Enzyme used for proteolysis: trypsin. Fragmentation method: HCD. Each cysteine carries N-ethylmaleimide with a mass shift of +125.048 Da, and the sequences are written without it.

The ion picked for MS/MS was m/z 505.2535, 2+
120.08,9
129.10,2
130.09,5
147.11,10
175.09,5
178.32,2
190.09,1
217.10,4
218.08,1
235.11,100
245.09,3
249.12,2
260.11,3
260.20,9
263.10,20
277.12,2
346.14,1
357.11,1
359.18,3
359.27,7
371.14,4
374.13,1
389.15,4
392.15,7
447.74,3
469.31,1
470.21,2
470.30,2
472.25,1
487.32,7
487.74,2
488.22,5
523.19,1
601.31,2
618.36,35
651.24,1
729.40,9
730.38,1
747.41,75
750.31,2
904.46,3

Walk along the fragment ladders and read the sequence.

From precursor m/z 505.2535 and charge 2+, the neutral mass comes to 1008.492 Da.

Take water plus a proton (19.018) as the start and read the y series from the C-terminus:
y1 147.11: +128.09 = K
y2 260.20: +113.09 = L/I
y3 359.27: +99.07 = V
y4 487.32: +128.05 = Q
y5 618.36: +131.04 = M
y6 747.41: +129.05 = E
Delta (MH+ - last y): 262.09 = perhaps D + F, or M + M (order unknown)

In the b series, reading runs from the N-terminus and begins at a proton (1.007):
b2 263.10: +262.09 = perhaps D + F, or M + M (order unknown)
b3 392.15: +129.05 = E
b4 523.19: +131.04 = M
b5 651.24: +128.05 = Q
b6 750.31: +99.07 = V
Final b -> MH+ less water: 241.18 = perhaps K + L/I (order unknown)

That gives (262.09 Da)EMQVLK; these steps do not settle the rest. Mass does not tell L from I, so L stands for either.

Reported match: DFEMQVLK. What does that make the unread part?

262.09 = DF (calculated 262.095)
Total: 1008.495 Da calculated, 1008.492 Da from the precursor.

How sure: confident
Annotation:
120.08 → imm. F
129.10 → y1-H2O
130.09 → y1-NH3
147.11 → y1
235.11 → a2
245.09 → b2-H2O
249.12 → int FE-CO
260.11 → int MQ
260.20 → y2
263.10 → b2
277.12 → int FE
359.18 → int MQV
359.27 → y3
371.14 → int EMQ-H2O
374.13 → b3-H2O
389.15 → int EMQ
392.15 → b3
447.74 → y7 2+
469.31 → y4-H2O
470.30 → y4-NH3
487.32 → y4
488.22 → int EMQV
523.19 → b4
618.36 → y5
651.24 → b5
729.40 → y6-H2O
730.38 → y6-NH3
747.41 → y6
750.31 → b6